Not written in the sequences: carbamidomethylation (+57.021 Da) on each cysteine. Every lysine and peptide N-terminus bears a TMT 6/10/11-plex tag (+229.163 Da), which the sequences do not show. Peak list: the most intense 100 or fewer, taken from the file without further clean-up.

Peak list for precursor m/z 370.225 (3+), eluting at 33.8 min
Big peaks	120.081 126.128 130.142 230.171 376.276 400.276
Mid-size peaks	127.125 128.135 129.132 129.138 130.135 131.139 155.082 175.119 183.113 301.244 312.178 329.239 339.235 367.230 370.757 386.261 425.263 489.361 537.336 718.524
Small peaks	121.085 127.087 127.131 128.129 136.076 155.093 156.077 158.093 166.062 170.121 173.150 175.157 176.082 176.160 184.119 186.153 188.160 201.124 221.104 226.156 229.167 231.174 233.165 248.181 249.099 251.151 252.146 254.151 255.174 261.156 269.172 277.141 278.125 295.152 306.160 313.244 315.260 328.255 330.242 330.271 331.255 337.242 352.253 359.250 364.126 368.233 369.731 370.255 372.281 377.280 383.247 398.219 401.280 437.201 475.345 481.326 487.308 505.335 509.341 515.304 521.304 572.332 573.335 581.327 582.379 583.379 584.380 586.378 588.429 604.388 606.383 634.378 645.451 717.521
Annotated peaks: 175.119 (y1 +R), 312.178 (y2 +H), 425.263 (y3 +I), 572.332 (y4 +F), 329.239 (b1 +V), 400.276 (b2 +A), 537.336 (b3 +H), 269.172 (b3++), 158.093 (y1-NH3), 295.152 (y2-NH3), 301.244 (a1), 372.281 (a2), 509.341 (a3), 398.219 (internal HFI), 120.081 (F immonium), 230.171 (tag ion), 126.128 (tag reporter), 127.125 (tag reporter), 127.131 (tag reporter), 128.129 (tag reporter), 128.135 (tag reporter), 129.132 (tag reporter), 129.138 (tag reporter), 130.135 (tag reporter), 130.142 (tag reporter), 131.139 (tag reporter), 121.085 (F immonium M+1), 231.174 (tag ion M+1), 330.242 (b1 M+1), 401.280 (b2 M+1), 573.335 (y4 M+1)
Peptide matches:
  VAHFIHR, 99%
Modifications: only the fixed ones
Molecular formula: C49[13C]4H82N15[15N]O10
Monoisotopic mass: 1107.6504 Da
Bond coverage: 6 of 6
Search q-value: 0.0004
Stretches of unproven order: none

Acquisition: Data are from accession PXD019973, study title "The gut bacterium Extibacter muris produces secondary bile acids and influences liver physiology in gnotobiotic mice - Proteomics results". The material is from Mus musculus. Mice were colonized from birth with the minimal microbiota Oligo-MM with or without Extibacter muris and fed a low-fat or high-fat diet for eight weeks. Liver proteomes were measured by TMT-labelled untargeted proteomics to assess the effect of E. muris colonization. The protein sample was treated with trypsin for digestion. Data were collected on Q Exactive HF.